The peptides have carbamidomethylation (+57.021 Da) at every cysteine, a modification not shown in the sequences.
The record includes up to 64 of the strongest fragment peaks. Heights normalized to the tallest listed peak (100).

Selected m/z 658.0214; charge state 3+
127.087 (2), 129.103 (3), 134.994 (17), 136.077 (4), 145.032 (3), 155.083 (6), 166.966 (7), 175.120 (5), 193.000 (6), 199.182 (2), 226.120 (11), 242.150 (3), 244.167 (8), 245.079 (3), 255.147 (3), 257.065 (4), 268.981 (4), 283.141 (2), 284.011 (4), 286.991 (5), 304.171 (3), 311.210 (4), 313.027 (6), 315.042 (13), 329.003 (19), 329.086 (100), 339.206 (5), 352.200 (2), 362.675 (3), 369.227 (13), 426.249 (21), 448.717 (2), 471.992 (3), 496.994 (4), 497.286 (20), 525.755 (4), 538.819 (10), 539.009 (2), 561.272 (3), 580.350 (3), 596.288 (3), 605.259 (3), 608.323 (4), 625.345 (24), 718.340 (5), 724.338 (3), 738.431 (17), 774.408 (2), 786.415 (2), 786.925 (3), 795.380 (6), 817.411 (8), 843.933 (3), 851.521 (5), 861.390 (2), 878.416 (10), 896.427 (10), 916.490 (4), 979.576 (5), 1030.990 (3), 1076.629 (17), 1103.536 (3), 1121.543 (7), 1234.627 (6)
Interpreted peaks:
mz,ion
175.120,y1 +R
369.227,y3 +PP
426.249,y4 +G
497.286,y5 +A
625.345,y6 +Q
738.431,y7 +L
851.521,y8 +L
979.576,y10 +GA
1076.629,y11 +P
538.819,y11++
155.083,b2 +GP
283.141,b4 +GA
596.288,b7 +GQQ
724.338,b8 +Q
795.380,b9 +A
896.427,b10 +T
1121.543,b13 +PGA
1234.627,b14 +L
255.147,y2-NH3
352.200,y3-NH3
608.323,y6-NH3
878.416,b10-H2O
1103.536,b13-H2O
127.087,a2
226.120,internal PGA
242.150,internal LQ
339.206,internal PGAL
580.350,internal PGALLQ
Likeliest peptide: GPGAGQQQATPGALLQAGPPR
Estimated confidence: 99%
Modified residues: none
Elemental formula: C84H138N28O27
Monoisotopic mass: 1971.0286 Da
Mass error: +7.0 ppm
Bonds covered: 14 of 20
Source protein: U5 small nuclear ribonucleoprotein 40 kDa protein (SNRNP40, Q96DI7)
Observed mass: 1971.042 Da

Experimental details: Sample species: Homo sapiens. Fragmentation used: HCD.